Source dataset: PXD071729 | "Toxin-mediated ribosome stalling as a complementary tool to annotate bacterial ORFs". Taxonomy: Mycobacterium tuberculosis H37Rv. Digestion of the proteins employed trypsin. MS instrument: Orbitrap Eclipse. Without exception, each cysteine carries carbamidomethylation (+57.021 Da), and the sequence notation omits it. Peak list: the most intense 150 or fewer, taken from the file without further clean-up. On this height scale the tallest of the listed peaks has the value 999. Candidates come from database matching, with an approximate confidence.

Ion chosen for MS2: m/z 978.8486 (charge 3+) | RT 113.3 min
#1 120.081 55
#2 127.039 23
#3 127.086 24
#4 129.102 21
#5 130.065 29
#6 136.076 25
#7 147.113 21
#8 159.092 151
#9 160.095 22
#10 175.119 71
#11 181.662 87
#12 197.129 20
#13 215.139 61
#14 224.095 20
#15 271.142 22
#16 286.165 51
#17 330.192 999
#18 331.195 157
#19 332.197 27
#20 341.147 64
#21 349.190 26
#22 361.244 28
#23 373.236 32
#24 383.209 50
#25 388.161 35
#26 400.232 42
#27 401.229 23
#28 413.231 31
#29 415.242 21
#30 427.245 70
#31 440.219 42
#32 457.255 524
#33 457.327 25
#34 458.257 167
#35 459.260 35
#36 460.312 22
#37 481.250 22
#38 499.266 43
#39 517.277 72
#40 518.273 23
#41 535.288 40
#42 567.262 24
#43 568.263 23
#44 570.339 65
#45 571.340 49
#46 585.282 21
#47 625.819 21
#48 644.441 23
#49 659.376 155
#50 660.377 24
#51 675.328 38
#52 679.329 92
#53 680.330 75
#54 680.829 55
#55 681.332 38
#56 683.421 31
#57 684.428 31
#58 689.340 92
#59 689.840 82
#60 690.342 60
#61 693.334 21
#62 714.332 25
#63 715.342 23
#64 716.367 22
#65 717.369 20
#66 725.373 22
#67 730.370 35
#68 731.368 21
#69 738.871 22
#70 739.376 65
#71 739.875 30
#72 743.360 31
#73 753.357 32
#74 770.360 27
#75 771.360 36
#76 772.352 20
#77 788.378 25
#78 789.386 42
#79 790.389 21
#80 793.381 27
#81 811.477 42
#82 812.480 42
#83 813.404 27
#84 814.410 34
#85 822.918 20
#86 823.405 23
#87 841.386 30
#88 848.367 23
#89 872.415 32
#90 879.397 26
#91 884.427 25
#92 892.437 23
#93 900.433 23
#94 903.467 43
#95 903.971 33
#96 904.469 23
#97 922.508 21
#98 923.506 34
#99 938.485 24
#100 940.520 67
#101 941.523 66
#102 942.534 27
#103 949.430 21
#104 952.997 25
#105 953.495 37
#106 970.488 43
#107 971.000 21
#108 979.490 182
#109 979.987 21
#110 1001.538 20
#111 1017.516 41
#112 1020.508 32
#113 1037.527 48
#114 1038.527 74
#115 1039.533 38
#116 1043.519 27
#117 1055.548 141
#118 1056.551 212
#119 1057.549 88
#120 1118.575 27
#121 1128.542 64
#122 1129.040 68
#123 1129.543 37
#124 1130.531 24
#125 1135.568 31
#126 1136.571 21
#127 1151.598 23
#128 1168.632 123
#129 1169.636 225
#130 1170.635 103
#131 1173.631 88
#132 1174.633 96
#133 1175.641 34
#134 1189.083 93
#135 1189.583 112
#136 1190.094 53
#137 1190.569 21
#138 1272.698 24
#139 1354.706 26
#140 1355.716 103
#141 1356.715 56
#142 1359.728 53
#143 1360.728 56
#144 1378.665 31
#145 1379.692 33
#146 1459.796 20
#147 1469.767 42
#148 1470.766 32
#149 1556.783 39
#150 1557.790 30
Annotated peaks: 147.113: y1 +K, 361.244: y3 +LT, 460.312: y4 +V, 644.441: y6 +AL, 1173.631: y11, 1272.698: y12 +V, 1359.728: y13 +S, 1056.551: y20++, 922.508: b8, 1037.527: b9 +D, 689.340: b12++ +PNE, 738.871: b13++ +V, 129.102: y1-H2O, 940.520: y18-H2O++, 1020.508: b9-NH3, 730.370: b13-NH3++, 822.918: b15-H2O++, 823.405: b15-NH3++, 215.139: a2, 689.840: b12++ 13C, 690.342: b12++ 13C2, 1174.633: y11 13C, 1175.641: y11 13C2, 1360.728: y13 13C
Matches:
1) ELSIKHDVDPNEVVSVGDEVEALVLTK | 90%
Mods: none
Molecular formula: C128H212N32O46
Intensity explained: 15%
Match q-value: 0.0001
Protein: Small ribosomal subunit protein bS1 (rpsA, P9WH43)
Neutral mass: 2933.524 Da